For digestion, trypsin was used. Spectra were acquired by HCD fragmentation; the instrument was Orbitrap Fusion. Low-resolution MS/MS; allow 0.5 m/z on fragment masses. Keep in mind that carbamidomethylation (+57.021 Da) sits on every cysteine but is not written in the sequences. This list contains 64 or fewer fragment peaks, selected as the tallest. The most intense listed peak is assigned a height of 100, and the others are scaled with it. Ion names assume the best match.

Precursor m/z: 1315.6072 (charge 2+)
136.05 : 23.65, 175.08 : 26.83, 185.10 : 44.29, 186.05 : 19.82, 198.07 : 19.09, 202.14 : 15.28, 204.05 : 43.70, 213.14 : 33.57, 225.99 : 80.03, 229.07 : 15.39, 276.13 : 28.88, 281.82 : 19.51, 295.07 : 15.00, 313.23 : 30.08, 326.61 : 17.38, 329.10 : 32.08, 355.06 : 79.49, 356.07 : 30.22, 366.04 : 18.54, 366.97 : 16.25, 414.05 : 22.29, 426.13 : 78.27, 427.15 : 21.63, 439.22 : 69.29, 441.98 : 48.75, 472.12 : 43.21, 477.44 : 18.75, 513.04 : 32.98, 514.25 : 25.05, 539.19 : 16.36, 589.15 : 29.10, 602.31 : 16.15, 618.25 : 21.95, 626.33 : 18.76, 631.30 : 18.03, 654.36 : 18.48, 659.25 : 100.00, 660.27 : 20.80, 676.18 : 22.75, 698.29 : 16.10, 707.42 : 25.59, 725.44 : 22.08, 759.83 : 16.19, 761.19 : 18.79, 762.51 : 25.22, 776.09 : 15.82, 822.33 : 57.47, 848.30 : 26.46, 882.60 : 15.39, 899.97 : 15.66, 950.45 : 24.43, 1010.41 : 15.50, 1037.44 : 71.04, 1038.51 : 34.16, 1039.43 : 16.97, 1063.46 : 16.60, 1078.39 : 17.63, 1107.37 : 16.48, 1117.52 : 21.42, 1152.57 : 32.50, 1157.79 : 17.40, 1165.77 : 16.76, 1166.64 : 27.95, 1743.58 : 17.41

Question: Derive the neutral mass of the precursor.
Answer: Mass (neutral) 2629.200 Da, computed as (m/z − 1.00728) × 2.

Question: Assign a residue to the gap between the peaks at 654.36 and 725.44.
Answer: With a residue mass of 71.04, alanine (A) matches the gap of 71.08.

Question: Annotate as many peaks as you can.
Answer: 175.08 y1 +R, 276.13 y2 +T, 439.22 y3 +Y, 602.31 y4 +Y, 659.25 y5 +G, 822.33 y6 +Y, 950.45 y7 +Q, 1037.44 y8 +S, 1152.57 y9 +D, 1117.52 y19^2, 213.14 b2 +IV, 654.36 b6, 725.44 b7 +A, 707.42 b7-H2O, 185.10 a2, 626.33 a6, 136.05 Y immonium, 660.27 y5 isotope, 1038.51 y8 isotope

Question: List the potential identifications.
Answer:
1) IVSPQEAYGDFTGLDSQYGYYTR: 99%

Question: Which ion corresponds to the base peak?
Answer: What appears at m/z 659.25 is y5, namely the last 5 residues (GYYTR), charge 1+.

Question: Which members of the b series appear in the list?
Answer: b2, b6 and b7.

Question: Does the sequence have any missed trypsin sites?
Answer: No site was missed.

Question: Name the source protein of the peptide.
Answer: Putative methyltransferase YMR310C (YMR310C, Q04867), residues 188 to 210.